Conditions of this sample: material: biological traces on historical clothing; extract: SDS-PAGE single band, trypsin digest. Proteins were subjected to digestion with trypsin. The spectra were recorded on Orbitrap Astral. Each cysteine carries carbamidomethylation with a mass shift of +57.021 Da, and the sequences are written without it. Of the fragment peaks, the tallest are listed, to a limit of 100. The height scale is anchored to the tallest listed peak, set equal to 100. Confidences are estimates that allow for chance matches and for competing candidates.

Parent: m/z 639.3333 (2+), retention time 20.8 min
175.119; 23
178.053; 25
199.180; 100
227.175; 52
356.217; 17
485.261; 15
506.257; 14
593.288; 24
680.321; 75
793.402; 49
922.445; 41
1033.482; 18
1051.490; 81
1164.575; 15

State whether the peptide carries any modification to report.
No, nothing to report.

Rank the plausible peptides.
LLEELSSTTER
Certainty: 99%

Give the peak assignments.
175.119 (y1), 199.180 (a2), 227.175 (b2), 356.217 (b3), 485.261 (b4), 506.257 (y4), 593.288 (y5), 680.321 (y6), 793.402 (y7), 922.445 (y8), 1033.482 (y9-H2O), 1051.490 (y9), 1164.575 (y10)

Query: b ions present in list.
b2, b3 and b4.

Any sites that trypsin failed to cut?
None.

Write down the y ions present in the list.
y1, y4, y5, y6, y7, y8, y9 and y10.